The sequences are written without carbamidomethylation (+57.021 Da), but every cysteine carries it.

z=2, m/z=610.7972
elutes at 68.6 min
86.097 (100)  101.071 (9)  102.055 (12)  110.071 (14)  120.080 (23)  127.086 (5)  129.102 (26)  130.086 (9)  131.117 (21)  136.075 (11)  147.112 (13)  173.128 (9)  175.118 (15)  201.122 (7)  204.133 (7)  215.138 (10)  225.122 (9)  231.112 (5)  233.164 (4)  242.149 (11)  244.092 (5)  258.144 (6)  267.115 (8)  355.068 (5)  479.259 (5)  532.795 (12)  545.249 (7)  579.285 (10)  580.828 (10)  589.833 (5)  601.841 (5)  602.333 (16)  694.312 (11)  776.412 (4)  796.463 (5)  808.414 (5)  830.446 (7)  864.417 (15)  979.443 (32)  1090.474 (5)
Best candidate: LQDGLDQFER
Probability correct: 0.99
PTMs: none; Theoretical neutral mass: 1219.5833 Da; Error: -2.8 ppm; Source protein: Armadillo like helical domain containing 3 (ARMH3, A0A671TNX2); Order not shown by the fragments: L1-Q2, G4-L5, Q7-E9
Ion assignments:
86.10 → immonium L/I
101.07 → immonium Q
102.06 → immonium E
120.08 → immonium F
175.12 → y1
225.12 → b2-NH3
242.15 → b2
244.09 → int. QD
545.25 → y9-H2O++
579.29 → y4
694.31 → y5
864.42 → y7
979.44 → y8
1090.47 → y9-NH3

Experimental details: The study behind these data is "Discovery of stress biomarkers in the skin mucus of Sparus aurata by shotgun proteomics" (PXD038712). Species: Sparus aurata. Sample conditions: material: skin mucus; treatment: hypoxia. Proteins were digested with trypsin. The peptides were measured on Q Exactive.